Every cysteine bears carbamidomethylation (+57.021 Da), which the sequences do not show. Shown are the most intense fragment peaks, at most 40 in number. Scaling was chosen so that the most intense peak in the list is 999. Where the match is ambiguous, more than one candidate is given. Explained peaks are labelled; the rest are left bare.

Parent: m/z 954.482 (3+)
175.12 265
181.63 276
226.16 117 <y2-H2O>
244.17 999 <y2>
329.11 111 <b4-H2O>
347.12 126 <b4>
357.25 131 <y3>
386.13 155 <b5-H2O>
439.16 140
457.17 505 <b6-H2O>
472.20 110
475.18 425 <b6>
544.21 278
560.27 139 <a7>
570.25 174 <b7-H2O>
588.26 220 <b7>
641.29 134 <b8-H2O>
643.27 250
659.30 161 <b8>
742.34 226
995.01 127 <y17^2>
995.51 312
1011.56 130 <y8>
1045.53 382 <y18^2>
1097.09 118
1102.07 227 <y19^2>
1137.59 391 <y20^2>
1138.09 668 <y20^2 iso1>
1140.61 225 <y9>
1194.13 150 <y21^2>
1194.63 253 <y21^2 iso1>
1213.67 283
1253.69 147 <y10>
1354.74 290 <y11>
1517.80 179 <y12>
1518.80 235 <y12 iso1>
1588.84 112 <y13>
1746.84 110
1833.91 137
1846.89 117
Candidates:
1. SGSDGAIALTGVDEAYTLEEFQHLIPK 0.99
Mods: none
Calculated monoisotopic mass: 2860.4131 Da
Share of listed intensity explained: 72%
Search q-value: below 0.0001
Precursor neutral mass: 2860.424 Da

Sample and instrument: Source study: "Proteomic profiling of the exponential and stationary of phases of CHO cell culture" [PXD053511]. The sample material stems from Cricetulus griseus. Conditions of this sample: strain: CHO-K1GS (non-antibody producing); material: cell pellet; medium: CD FortiCHO with 4 mM L-glutamine; treatment: cycloheximide before harvest; dose: 100 µg/ml for 5 min; time: 96 h (exponential phase). Digestion of the proteins employed trypsin. The fragmentation method was HCD, and the measurements were made on Orbitrap Eclipse.